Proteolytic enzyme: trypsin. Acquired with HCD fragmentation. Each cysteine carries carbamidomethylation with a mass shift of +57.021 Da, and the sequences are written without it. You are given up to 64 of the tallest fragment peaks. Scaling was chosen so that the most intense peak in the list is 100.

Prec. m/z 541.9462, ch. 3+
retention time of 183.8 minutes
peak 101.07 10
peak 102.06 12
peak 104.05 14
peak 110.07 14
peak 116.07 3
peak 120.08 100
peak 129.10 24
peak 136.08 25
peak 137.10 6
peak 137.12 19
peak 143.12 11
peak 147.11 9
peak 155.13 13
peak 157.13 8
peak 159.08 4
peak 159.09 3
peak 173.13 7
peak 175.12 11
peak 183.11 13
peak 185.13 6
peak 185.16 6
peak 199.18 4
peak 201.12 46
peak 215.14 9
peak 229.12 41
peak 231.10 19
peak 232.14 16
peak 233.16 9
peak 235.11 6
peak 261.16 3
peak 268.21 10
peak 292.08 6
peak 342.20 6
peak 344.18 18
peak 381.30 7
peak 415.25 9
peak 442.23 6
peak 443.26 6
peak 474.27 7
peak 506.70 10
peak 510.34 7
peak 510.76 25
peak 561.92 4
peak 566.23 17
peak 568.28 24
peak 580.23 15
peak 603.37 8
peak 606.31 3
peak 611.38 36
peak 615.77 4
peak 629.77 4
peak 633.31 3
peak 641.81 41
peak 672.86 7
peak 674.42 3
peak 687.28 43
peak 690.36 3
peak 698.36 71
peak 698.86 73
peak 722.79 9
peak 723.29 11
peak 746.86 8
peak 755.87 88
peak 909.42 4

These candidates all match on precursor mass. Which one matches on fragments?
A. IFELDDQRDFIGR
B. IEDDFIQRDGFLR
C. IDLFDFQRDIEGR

It is C, IDLFDFQRDIEGR.

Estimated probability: 99%
Labelled peaks: [(101.07, "immonium Q"), (102.06, "immonium E"), (120.08, "immonium F"), (175.12, "y1"), (201.12, "a2"), (229.12, "b2"), (232.14, "y2"), (233.16, "int. LF-CO"), (261.16, "int. LF"), (342.20, "b3"), (474.27, "y4"), (510.76, "y8^2+"), (568.28, "y9^2+"), (641.81, "y10^2+"), (698.36, "y11^2+"), (698.86, "y11^2+ 13C"), (746.86, "y12-H2O^2+"), (755.87, "y12^2+")]